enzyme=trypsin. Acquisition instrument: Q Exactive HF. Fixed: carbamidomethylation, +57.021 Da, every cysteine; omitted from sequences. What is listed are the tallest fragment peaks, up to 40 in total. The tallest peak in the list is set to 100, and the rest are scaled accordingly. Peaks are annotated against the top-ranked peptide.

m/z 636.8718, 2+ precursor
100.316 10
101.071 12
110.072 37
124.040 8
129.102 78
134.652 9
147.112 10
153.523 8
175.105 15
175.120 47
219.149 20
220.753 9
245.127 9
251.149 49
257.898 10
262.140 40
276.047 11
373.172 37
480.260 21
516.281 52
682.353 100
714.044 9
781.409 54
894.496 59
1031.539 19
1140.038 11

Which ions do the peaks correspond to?
| m/z | ion |
|---|---|
| 110.072 | imm. H |
| 175.120 | y1 |
| 251.149 | internal IH |
| 516.281 | y8(2+) |
| 682.353 | y5 |
| 781.409 | y6 |
| 894.496 | y7 |
| 1031.539 | y8 |

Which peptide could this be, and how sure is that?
{"KIHLVPCHLR": "99%"}

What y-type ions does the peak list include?
y1, y5, y6, y7 and y8.

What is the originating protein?
Aromatic-L-amino-acid decarboxylase (DDC, P20711), residues 432 to 441.